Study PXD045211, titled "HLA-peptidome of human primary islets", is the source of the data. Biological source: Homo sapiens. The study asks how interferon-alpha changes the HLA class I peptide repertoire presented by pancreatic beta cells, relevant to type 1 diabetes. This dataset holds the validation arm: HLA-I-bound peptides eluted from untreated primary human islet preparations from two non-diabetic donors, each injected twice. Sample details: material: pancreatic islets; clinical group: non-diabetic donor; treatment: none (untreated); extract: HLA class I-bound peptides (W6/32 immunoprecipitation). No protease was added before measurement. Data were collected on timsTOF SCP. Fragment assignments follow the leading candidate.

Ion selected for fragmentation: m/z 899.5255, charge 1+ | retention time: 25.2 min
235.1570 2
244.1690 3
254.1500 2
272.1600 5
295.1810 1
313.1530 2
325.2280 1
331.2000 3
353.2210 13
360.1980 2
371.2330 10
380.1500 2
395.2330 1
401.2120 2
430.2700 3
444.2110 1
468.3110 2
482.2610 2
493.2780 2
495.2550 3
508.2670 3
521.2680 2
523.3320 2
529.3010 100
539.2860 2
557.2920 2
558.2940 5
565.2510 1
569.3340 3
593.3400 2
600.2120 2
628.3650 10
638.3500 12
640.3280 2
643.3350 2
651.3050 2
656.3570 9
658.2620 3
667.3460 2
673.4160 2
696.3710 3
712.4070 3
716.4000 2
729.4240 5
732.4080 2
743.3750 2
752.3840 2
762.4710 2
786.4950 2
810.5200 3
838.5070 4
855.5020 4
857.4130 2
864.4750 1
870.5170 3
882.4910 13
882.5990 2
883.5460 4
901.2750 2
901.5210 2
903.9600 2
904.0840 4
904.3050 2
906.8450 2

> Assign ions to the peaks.
y2 244.1690
b3 272.1600
y3 331.2000
b4-H2O 353.2210
b4 371.2330
y5 529.3010
b6 569.3340
y6 628.3650
b7-H2O 638.3500
b7 656.3570
y7-NH3 712.4070
y7 729.4240
p-NH3 882.4910

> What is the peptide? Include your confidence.
GLTVPTSPK
Est. probability: 0.99

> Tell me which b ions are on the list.
b3, b4, b6 and b7.

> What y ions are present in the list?
y2, y3, y5, y6 and y7.